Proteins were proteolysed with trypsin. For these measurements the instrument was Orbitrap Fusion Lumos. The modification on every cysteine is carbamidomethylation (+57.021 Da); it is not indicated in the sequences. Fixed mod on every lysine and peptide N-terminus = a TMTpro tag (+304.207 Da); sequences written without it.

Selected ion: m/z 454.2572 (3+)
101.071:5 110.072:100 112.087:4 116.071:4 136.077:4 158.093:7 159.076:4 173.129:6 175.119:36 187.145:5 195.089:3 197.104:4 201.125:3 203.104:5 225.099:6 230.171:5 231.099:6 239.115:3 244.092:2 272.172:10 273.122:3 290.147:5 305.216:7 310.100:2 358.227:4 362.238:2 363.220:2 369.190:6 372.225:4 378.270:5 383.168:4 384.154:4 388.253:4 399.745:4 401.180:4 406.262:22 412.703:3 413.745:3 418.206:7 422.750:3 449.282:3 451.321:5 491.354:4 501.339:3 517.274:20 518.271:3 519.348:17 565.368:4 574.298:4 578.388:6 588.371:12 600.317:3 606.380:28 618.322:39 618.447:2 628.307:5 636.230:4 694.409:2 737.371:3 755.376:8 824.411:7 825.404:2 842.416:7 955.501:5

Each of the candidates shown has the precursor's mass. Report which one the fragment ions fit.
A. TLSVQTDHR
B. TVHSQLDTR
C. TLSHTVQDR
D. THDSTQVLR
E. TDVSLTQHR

Option C: TLSHTVQDR.

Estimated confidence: 99%
Peak annotations: imm(Q) at 101.07; imm(H) at 110.07; imm(R-NH3) at 112.09; y1-NH3 at 158.09; LS-CO internal at 173.13; y1 at 175.12; SH-CO internal at 197.10; LS internal at 201.13; SH internal at 225.10; HT internal at 239.12; QD internal at 244.09; y2-NH3 at 273.12; y2 at 290.15; intact tag at 305.22; b4-H2O++ at 363.22; y6-H2O++ at 369.19; b4++ at 372.23; a1 at 378.27; y3-NH3 at 401.18; b1 at 406.26; y7-H2O++ at 412.70; b5-H2O++ at 413.75; y3 at 418.21; b5++ at 422.75; a2 at 491.35; b2-H2O at 501.34; y4 at 517.27; b2 at 519.35; a3 at 578.39; b3-H2O at 588.37; y5-H2O at 600.32; b3 at 606.38; y5 at 618.32; y6-H2O at 737.37; y6 at 755.38; y7-H2O at 824.41; y7 at 842.42; y8 at 955.50